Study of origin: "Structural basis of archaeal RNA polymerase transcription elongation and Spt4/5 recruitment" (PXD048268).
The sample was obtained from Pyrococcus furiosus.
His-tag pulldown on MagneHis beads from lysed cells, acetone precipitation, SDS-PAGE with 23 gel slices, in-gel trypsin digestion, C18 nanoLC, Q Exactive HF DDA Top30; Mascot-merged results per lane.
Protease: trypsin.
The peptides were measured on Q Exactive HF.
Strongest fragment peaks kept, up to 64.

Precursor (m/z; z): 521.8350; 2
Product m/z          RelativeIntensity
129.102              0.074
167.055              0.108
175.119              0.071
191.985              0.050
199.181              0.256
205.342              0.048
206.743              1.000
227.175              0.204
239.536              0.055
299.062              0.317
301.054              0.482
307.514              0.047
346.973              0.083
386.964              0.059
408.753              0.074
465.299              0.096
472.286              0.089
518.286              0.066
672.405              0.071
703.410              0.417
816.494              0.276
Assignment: ILIGKELTR (0.99)
Calculated monoisotopic mass: 1041.6546 Da; Mass error: +0.8 ppm; Bonds covered: 3 of 8; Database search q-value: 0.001; Protein match: Cell division protein FtsZ 1 (ftsZ1, Q8TZK3); Position in protein: 89-97; Species: Pyrococcus furiosus; Observed mass: 1041.655 Da; Order not shown by the fragments: G4-T8
Fragment assignments:
175.119,y1
199.181,a2
227.175,b2
408.753,y7++
703.410,y6
816.494,y7